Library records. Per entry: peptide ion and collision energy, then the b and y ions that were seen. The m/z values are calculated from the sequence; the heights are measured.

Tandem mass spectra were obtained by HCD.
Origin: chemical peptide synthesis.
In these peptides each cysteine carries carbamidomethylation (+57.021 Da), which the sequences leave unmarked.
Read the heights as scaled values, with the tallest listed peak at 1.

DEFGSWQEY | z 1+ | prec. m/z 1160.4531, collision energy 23
<pre>
182.081 [0.07] = y1
245.077 [0.03] = b2
311.124 [0.01] = y2
392.145 [0.05] = b3
439.182 [0.35] = y3
449.167 [0.09] = b4
536.199 [0.23] = b5
625.262 [0.39] = y4
712.294 [0.08] = y5
722.278 [0.38] = b6
769.315 [0.17] = y6
850.337 [0.60] = b7
916.384 [0.51] = y7
979.379 [1.00] = b8
</pre>

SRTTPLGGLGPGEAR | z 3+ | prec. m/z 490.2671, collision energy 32
<pre>
175.119 [0.06] = y1
246.156 [0.21] = y2
265.140 [0.50] = y5 2+
272.148 [0.11] = b5 2+
293.651 [0.18] = y6 2+
328.690 [0.01] = b6 2+
350.193 [0.01] = y7 2+
357.201 [0.06] = b7 2+
375.199 [0.02] = y3
385.711 [0.19] = b8 2+
432.220 [0.33] = y4
442.253 [0.03] = b9 2+
446.236 [0.23] = b4
470.764 [0.03] = b10 2+
529.273 [0.76] = y5
586.294 [1.00] = y6
656.373 [0.15] = b6
699.378 [0.06] = y7
713.394 [0.11] = b7
756.400 [0.06] = y8
770.416 [0.96] = b8
813.421 [0.26] = y9
883.500 [0.10] = b9
926.505 [0.01] = y10
940.521 [0.14] = b10
</pre>

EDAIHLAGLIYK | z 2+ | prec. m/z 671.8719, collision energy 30
<pre>
147.113 [0.44] = y1
245.077 [0.16] = b2
310.176 [0.81] = y2
316.114 [0.66] = b3
423.260 [0.12] = y3
429.198 [0.07] = b4
457.777 [0.91] = y8 2+
460.745 [0.02] = b9 2+
514.319 [0.15] = y9 2+
536.344 [0.02] = y4
549.837 [0.26] = y10 2+
566.257 [0.38] = b5
593.366 [0.21] = y5
607.351 [0.12] = y11 2+
664.403 [0.63] = y6
679.341 [0.25] = b6
750.378 [0.21] = b7
777.487 [0.67] = y7
807.400 [0.19] = b8
914.546 [1.00] = y8
920.484 [0.53] = b9
1027.630 [0.10] = y9
1033.568 [0.37] = b10
1196.631 [0.09] = b11
</pre>